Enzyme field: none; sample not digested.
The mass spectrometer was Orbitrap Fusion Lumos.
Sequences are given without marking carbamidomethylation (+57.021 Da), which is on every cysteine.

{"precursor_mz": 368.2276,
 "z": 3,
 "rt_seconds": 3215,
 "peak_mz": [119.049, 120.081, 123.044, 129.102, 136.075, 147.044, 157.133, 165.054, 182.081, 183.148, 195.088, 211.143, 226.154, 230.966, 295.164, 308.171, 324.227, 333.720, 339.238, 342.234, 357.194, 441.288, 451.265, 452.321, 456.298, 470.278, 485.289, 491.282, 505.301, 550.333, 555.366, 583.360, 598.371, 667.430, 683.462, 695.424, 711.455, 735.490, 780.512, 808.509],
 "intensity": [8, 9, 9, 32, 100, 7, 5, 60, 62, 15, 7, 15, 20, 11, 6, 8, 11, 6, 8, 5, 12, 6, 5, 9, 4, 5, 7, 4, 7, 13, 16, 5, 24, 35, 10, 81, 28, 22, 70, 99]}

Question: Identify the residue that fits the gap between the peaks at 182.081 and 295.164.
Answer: The spacing of 113.083 matches leucine or isoleucine (L/I), whose residue mass is 113.084.

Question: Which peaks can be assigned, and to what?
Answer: {"y1": 182.08, "y2": 295.16, "y4": 505.30, "b2": 211.14, "b3": 339.24, "b4": 470.28, "b5": 598.37, "b6": 695.42, "b7": 808.51, "a2": 183.15, "a6": 667.43, "a7": 780.51, "internal PK": 226.15, "internal PLL": 324.23, "internal PKM": 357.19, "internal KPLL": 452.32, "internal PKMK": 485.29, "imm. Y": 136.08}

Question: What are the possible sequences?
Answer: LPKMKPLLY, probability 0.99

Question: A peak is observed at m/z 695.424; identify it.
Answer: m/z 695.424: b6, the first 6 residues (LPKMKP), charge 1+.

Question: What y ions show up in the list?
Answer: y1, y2 and y4.

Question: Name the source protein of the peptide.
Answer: Beta-galactosidase (GLB1, P16278, Homo sapiens), residues 166 to 174.